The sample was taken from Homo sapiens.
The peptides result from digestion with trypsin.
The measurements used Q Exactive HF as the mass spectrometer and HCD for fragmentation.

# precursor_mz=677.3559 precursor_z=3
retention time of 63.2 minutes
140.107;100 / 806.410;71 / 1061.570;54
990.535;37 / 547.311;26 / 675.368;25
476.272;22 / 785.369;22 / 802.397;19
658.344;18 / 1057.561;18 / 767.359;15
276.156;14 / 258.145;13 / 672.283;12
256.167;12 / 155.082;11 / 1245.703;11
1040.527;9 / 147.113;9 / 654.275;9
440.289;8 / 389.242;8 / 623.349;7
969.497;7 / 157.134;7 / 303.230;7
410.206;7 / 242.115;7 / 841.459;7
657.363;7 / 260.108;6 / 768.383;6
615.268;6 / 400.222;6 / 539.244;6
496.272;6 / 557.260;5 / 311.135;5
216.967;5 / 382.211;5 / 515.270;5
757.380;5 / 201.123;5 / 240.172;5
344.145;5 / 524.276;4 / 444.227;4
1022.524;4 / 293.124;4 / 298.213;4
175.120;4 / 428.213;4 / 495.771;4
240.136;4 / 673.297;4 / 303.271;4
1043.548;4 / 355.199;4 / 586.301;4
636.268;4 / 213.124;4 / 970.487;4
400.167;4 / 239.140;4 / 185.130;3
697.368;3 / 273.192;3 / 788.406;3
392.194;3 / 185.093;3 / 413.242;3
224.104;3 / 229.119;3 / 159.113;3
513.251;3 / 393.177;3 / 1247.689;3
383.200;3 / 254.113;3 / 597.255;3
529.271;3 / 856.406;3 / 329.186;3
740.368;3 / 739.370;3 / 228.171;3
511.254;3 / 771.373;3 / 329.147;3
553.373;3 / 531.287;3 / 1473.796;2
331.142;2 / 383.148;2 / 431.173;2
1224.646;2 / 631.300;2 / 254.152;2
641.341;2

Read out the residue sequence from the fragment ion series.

The 3+ precursor ion, m/z 677.3559, has neutral mass 2029.046 Da.

y series, C-terminal residue first, counted from water plus a proton (19.018):
y1 147.113: +128.095 = K
y2 276.156: +129.043 = E
y3 389.242: +113.086 = L/I
y4 476.272: +87.030 = S
y5 547.311: +71.039 = A
y6 675.368: +128.057 = Q
y7 806.410: +131.042 = M
y ion 990.535: +184.125 = a mass that would fit A + L/I
y ion 1061.570: +71.035 = A
y ion 1245.703: +184.133 = a mass that would fit A + L/I
y ion 1473.796: +228.093 = a mass that would fit D + L/I, or E + V, or M + P, or N + N
From: last y ion; to: whole peptide (MH+); difference: 556.26 = an open gap

With a proton (1.007) as the starting point, the b ladder from the N-terminus reads:
b2 155.082: +154.075 = a mass that would fit G + P
b3 242.115: +87.033 = S
b4 329.147: +87.032 = S
b5 428.213: +99.066 = V
b6 557.260: +129.047 = E
b7 672.283: +115.023 = D
b8 785.369: +113.086 = L/I
b ion 969.497: +184.128 = a mass that would fit A + L/I
b ion 1040.527: +71.030 = A
b ion 1224.646: +184.119 = a mass that would fit A + L/I

Sequence with mass gaps: <gap 154.075>SSVEDL<gap 184.128>A<gap 184.119>MQASLEK. Each L may be isoleucine.

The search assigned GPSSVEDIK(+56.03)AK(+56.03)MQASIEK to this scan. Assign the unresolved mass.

154.075: GP, 154.074 by calculation
184.128: K(+56.03), 184.121 by calculation
184.119: K(+56.03), 184.121 by calculation
Peptide mass: 2029.040 Da (calculated).

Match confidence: 90%
Assigned peaks:
147.113: y(1)
155.082: b(2)
185.093: int PS
201.123: int SI
224.104: b(3)-H2O
228.171: int K(+56.03)A-CO
229.119: int VE
242.115: b(3)
256.167: int K(+56.03)A
258.145: y(2)-H2O
260.108: int MQ
276.156: y(2)
298.213: int IK(+56.03)
311.135: b(4)-H2O
329.147: b(4)
329.186: y(6)-H2O++
331.142: int MQA
344.145: int VED
389.242: y(3)
400.222: a(5)
410.206: b(5)-H2O
413.242: int DIK(+56.03)
428.213: b(5)
440.289: int K(+56.03)AK(+56.03)
444.227: int K(+56.03)MQ
476.272: y(4)
495.771: y(8)++
515.270: int AK(+56.03)MQ
531.287: y(9)++
539.244: b(6)-H2O
547.311: y(5)
553.373: int IK(+56.03)AK(+56.03)
557.260: b(6)
615.268: int PSSVED
623.349: y(10)++
654.275: b(7)-H2O
657.363: y(6)-H2O
658.344: y(6)-NH3
672.283: b(7)
675.368: y(6)
757.380: a(8)
767.359: b(8)-H2O
785.369: b(8)
788.406: y(7)-H2O
806.410: y(7)
969.497: b(9)
990.535: y(8)
1022.524: b(10)-H2O
1040.527: b(10)
1043.548: y(9)-H2O
1061.570: y(9)
1224.646: b(11)
1245.703: y(10)
1473.796: y(12)